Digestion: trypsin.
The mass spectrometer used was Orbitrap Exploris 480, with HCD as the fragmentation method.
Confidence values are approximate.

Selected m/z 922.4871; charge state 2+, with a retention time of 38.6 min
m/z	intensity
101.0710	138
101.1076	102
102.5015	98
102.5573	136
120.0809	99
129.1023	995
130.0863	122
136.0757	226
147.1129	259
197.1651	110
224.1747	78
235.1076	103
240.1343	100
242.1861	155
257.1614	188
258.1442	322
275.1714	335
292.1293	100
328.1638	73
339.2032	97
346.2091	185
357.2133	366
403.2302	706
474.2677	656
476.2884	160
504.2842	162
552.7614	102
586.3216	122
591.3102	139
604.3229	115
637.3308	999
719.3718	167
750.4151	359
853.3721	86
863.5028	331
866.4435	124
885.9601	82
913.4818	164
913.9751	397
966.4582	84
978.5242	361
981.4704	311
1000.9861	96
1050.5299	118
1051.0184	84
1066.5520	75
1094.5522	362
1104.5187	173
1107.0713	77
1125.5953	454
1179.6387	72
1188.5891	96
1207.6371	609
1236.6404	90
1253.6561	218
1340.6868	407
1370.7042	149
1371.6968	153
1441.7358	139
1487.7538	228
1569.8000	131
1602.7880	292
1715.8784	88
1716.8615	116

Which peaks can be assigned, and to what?
147.1129 is y1, 275.1714 is y2, 346.2091 is y3, 403.2302 is y4, 474.2677 is y5, 637.3308 is y6, 750.4151 is y7, 863.5028 is y8, 978.5242 is y9, 1125.5953 is y10, 1253.6561 is y11, 1340.6868 is y12, 1487.7538 is y13, 1602.7880 is y14, 1715.8784 is y15, 242.1861 is b2, 357.2133 is b3, 504.2842 is b4, 591.3102 is b5, 719.3718 is b6, 866.4435 is b7, 981.4704 is b8, 1094.5522 is b9, 1207.6371 is b10, 604.3229 is b10++, 1370.7042 is b11, 1441.7358 is b12, 1569.8000 is b14, 129.1023 is y1-H2O, 130.0863 is y1-NH3, 257.1614 is y2-H2O, 258.1442 is y2-NH3, 224.1747 is b2-H2O, 339.2032 is b3-H2O, 101.1076 is a1, 476.2884 is a4, 1066.5520 is a9, 1179.6387 is a10, 913.4818 is precursor-H2O++, 913.9751 is precursor-NH3++, 235.1076 is int. FS, 292.1293 is int. YAG, 328.1638 is int. AGAQ, 101.0710 is imm(Q), 120.0809 is imm(F), 136.0757 is imm(Y), 1371.6968 is b11 iso1

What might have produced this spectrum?
KLDFSQFDLIYAGAQK
Confidence in the match: 99%

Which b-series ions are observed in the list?
b2, b3, b4, b5, b6, b7, b8, b9, b10, b11, b12 and b14.

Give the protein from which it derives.
Phosphoserine aminotransferase (serC, F0RCS5, Cellulophaga lytica), residues 176 to 191.